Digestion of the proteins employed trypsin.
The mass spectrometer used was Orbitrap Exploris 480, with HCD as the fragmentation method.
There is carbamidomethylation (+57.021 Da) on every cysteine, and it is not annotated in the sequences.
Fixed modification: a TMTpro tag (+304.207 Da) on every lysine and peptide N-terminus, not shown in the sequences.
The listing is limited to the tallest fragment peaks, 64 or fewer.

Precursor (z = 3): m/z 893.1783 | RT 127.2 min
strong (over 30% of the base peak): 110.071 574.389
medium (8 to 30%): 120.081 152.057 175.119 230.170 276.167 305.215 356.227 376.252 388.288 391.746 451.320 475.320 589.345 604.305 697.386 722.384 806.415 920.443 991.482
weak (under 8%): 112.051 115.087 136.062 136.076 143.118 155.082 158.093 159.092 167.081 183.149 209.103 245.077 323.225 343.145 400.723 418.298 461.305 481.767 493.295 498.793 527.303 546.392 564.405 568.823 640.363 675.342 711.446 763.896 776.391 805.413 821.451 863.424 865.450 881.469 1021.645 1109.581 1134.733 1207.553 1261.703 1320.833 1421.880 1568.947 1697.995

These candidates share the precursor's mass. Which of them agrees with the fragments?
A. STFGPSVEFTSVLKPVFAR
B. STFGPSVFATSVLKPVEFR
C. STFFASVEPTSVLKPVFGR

(A)
Matched b and y ions: 14 for A, 6 for B and 3 for C.

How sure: 0.99
Matched peaks: [(175.119, "y1"), (589.345, "y5"), (1021.645, "y6"), (1134.733, "y7"), (1320.833, "y9"), (1421.880, "y10"), (711.446, "y10²⁺"), (1568.947, "y11"), (1697.995, "y12"), (493.295, "b2"), (640.363, "b3"), (697.386, "b4"), (881.469, "b6"), (1109.581, "b8"), (158.093, "y1-NH3"), (120.081, "imm(F)"), (305.215, "intact tag")]